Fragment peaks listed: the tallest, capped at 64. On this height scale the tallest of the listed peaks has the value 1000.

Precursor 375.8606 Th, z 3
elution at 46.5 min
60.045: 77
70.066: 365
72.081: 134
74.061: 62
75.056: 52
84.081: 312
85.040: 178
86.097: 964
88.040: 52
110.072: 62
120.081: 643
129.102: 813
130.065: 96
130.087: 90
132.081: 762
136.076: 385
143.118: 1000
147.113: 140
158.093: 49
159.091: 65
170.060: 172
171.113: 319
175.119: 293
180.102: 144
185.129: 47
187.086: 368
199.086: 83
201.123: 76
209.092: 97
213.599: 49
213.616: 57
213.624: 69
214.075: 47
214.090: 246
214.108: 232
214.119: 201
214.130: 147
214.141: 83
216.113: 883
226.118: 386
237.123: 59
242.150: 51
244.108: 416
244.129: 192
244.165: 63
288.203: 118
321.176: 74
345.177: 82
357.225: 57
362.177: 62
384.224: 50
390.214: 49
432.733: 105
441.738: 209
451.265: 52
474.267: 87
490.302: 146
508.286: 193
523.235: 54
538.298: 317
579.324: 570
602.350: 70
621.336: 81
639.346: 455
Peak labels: 60.045 imm. S, 74.061 imm. T, 84.081 imm. K-NH3, 86.097 imm. L/I, 88.040 imm. D, 136.076 imm. Y, 158.093 y1-NH3, 159.091 imm. W, 175.119 y1, 216.113 a2, 244.108 b2, 288.203 y2, 345.177 internal DKT, 357.225 y3-H2O, 384.224 y6^2, 432.733 y7-H2O^2, 441.738 y7^2, 538.298 y4, 621.336 y5-H2O, 639.346 y5
First choice: GWDKTYSLR
Confidence: 0.99
Elemental formula: C51H76N14O15
Precursor error: -1.3 ppm
Bonds covered: 6 of 8
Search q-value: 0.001
Taxon: Cryptococcus neoformans
Order not fixed by the main ion series: G1-W2, Y6-S7

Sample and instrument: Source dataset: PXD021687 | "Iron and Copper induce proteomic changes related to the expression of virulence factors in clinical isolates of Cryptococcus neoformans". Taxon: Cryptococcus neoformans VNI. Recorded for this sample: strain: clinical isolate 2807 (VNI); material: cytoplasmic protein extract of yeast cells; medium: minimal medium. The proteins were cleaved with trypsin. Mass spectrometer used: Q Exactive HF.